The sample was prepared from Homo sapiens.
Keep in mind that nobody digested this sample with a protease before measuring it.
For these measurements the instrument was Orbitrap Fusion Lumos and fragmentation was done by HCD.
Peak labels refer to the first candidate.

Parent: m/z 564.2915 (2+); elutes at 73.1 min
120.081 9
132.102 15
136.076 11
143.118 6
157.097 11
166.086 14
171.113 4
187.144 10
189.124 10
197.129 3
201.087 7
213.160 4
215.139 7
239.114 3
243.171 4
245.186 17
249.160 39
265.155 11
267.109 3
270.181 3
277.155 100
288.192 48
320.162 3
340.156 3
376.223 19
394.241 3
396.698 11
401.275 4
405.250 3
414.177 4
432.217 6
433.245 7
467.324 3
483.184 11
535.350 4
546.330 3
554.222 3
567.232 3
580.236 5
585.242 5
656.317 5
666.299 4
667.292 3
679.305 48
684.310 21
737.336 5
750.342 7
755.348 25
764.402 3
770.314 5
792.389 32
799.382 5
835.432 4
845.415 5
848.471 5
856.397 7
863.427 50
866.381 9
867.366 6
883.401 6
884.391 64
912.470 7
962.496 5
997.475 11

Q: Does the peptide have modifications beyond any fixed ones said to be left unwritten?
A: The answer is no.

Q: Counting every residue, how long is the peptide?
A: Residue count: 10.

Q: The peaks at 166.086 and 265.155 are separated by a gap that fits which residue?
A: Gap 99.069: valine (V), residue mass 99.068.

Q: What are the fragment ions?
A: 166.086 = y1 +F | 265.155 = y2 +V | 239.114 = b2 +TH | 483.184 = b4 +ED | 580.236 = b5 +P | 679.305 = b6 +V | 340.156 = b6^2 | 792.389 = b7 +I | 396.698 = b7^2 | 863.427 = b8 +A | 432.217 = b8^2 | 962.496 = b9 +V | 845.415 = b8-18 | 835.432 = a8 | 120.081 = F immonium

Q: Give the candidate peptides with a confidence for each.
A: THEDPVIAVF
Estimated confidence: 0.99
Probable co-eluting peptide: EHFNGVAELL (2+, m/z 564.79): 132.102 = y1 | 245.186 = y2 | 267.109 = b2 | 414.177 = b3 | 585.242 = b5 | 684.310 = b6 | 755.348 = b7 | 884.391 = b8 | 997.475 = b9